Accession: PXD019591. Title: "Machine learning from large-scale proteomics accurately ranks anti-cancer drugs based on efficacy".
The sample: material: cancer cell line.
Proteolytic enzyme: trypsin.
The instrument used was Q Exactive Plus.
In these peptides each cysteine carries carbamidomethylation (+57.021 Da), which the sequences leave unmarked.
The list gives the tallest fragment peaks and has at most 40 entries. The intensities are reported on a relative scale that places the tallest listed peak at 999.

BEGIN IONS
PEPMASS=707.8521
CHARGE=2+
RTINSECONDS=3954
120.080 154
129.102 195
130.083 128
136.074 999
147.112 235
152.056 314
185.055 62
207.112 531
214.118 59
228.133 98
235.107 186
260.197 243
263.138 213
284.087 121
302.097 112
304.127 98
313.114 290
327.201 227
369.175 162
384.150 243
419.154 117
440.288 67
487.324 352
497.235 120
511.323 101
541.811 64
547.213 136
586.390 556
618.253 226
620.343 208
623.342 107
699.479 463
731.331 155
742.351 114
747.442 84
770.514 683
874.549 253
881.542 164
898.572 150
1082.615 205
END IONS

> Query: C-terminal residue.
Lysine (K)

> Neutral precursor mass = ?
1413.690 Da, which is the difference m/z − 1.00728 multiplied by 2.

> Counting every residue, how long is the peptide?
Its length is 12 residues.

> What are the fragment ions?
* 147.112 = y1 +K
* 260.197 = y2 +L
* 487.324 = y4 +NL
* 586.390 = y5 +V
* 699.479 = y6 +I
* 770.514 = y7 +A
* 898.572 = y8 +Q
* 235.107 = b2 +AY
* 129.102 = y1-H2O
* 881.542 = y8-NH3
* 1082.615 = y10-H3PO4
* 541.811 = y10-H3PO4++
* 623.342 = y11-H3PO4++
* 304.127 = b3-H3PO4
* 419.154 = b4-H3PO4
* 547.213 = b5-H3PO4
* 618.253 = b6-H3PO4
* 731.331 = b7-H3PO4
* 207.112 = a2
* 214.118 = int(VN)
* 228.133 = int(NL)
* 327.201 = int(IVN)
* 440.288 = int(IVNL)
* 136.074 = Imm-Y

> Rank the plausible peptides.
AYS[Phospho]DQAIVNLLK
Confidence: secure, 99%

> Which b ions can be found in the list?
b2.

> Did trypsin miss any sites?
Count: 0.

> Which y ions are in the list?
y1, y2, y4, y5, y6, y7 and y8.